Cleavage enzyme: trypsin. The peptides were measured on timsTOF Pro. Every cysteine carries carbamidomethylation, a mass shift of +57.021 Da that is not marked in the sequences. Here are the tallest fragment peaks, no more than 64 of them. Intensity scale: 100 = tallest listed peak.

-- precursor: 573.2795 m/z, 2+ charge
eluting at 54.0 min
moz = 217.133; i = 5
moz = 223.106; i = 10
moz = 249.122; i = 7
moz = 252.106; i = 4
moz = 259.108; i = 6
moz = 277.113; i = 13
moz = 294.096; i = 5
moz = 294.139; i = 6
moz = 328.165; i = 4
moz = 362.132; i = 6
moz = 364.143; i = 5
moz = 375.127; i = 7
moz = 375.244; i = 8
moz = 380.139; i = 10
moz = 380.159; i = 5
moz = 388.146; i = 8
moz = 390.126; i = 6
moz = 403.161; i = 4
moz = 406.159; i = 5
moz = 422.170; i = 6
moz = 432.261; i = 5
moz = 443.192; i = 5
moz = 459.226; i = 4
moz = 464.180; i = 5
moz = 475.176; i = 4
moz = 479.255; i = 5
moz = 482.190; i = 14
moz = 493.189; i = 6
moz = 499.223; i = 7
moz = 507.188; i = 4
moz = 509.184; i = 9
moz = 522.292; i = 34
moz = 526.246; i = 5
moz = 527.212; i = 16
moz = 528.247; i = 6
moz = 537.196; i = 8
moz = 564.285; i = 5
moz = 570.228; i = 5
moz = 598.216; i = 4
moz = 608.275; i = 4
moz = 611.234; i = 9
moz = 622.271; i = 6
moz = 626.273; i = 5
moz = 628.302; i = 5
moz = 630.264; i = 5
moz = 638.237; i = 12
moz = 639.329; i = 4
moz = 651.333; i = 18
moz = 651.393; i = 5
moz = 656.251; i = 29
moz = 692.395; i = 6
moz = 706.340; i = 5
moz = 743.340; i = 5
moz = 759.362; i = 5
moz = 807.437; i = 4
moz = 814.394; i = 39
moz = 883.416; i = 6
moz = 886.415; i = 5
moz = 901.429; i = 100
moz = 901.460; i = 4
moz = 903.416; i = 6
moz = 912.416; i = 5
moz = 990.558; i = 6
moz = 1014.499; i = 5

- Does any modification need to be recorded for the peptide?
  Modifications to report: none.

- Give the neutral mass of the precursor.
  Using (m/z − 1.00728) × 2, the mass is 1144.544 Da.

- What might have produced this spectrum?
  MISYEFEVK
Estimated confidence: secure, 99%

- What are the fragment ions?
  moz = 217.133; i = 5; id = a2+
moz = 223.106; i = 10; id = ?
moz = 249.122; i = 7; id = ?
moz = 252.106; i = 4; id = ?
moz = 259.108; i = 6; id = ?
moz = 277.113; i = 13; id = ?
moz = 294.096; i = 5; id = ?
moz = 294.139; i = 6; id = ?
moz = 328.165; i = 4; id = ?
moz = 362.132; i = 6; id = ?
moz = 364.143; i = 5; id = ?
moz = 375.127; i = 7; id = ?
moz = 375.244; i = 8; id = ?
moz = 380.139; i = 10; id = ?
moz = 380.159; i = 5; id = ?
moz = 388.146; i = 8; id = internal EFE-H2O
moz = 390.126; i = 6; id = ?
moz = 403.161; i = 4; id = ?
moz = 406.159; i = 5; id = internal EFE
moz = 422.170; i = 6; id = ?
moz = 432.261; i = 5; id = ?
moz = 443.192; i = 5; id = ?
moz = 459.226; i = 4; id = ?
moz = 464.180; i = 5; id = ?
moz = 475.176; i = 4; id = ?
moz = 479.255; i = 5; id = ?
moz = 482.190; i = 14; id = ?
moz = 493.189; i = 6; id = ?
moz = 499.223; i = 7; id = ?
moz = 507.188; i = 4; id = ?
moz = 509.184; i = 9; id = ?
moz = 522.292; i = 34; id = y4+
moz = 526.246; i = 5; id = ?
moz = 527.212; i = 16; id = internal SYEF
moz = 528.247; i = 6; id = ?
moz = 537.196; i = 8; id = ?
moz = 564.285; i = 5; id = ?
moz = 570.228; i = 5; id = ?
moz = 598.216; i = 4; id = ?
moz = 608.275; i = 4; id = ?
moz = 611.234; i = 9; id = ?
moz = 622.271; i = 6; id = ?
moz = 626.273; i = 5; id = ?
moz = 628.302; i = 5; id = ?
moz = 630.264; i = 5; id = ?
moz = 638.237; i = 12; id = ?
moz = 639.329; i = 4; id = ?
moz = 651.333; i = 18; id = y5+
moz = 651.393; i = 5; id = ?
moz = 656.251; i = 29; id = ?
moz = 692.395; i = 6; id = ?
moz = 706.340; i = 5; id = ?
moz = 743.340; i = 5; id = ?
moz = 759.362; i = 5; id = ?
moz = 807.437; i = 4; id = ?
moz = 814.394; i = 39; id = y6+
moz = 883.416; i = 6; id = y7-H2O+
moz = 886.415; i = 5; id = ?
moz = 901.429; i = 100; id = y7+
moz = 901.460; i = 4; id = ?
moz = 903.416; i = 6; id = ?
moz = 912.416; i = 5; id = ?
moz = 990.558; i = 6; id = ?
moz = 1014.499; i = 5; id = y8+

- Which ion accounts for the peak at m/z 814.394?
  That's y6+ at m/z 814.394, in other words the last 6 residues (YEFEVK), charge 1+.

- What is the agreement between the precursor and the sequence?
  Error -2.6 ppm vs. calculated m/z 573.2810.

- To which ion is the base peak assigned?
  The peak at m/z 901.429 is the ion y7+, which here means the last 7 residues (SYEFEVK), charge 1+.

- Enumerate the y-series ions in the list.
  y4, y5, y6, y7 and y8.